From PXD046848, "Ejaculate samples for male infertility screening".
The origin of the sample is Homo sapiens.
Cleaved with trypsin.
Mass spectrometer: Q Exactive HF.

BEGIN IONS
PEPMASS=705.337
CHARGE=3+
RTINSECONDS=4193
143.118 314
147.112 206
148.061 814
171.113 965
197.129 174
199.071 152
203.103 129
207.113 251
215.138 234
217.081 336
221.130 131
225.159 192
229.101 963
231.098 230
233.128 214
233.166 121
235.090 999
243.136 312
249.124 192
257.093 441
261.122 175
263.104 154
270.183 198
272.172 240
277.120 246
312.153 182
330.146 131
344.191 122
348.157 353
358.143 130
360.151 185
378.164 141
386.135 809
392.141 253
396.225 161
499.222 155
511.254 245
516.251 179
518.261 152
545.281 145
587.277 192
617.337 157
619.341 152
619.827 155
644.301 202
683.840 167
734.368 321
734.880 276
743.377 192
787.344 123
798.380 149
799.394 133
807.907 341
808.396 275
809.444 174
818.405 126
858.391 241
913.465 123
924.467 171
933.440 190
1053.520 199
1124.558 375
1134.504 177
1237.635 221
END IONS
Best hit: VAVPYSPAAGVDFELESFSE - moderate, 80%
Assigned peaks: y2+ 235.090; b2+ 171.113; y1+ 148.061; PYS internal 348.157; y2-H2O+ 217.081; a2+ 143.118; PAAGVD internal 511.254; b3+ 270.183; PYSPA internal 516.251; PAAGV internal 396.225; b6+ 617.337; PYS-H2O internal 330.146; b10+ 913.465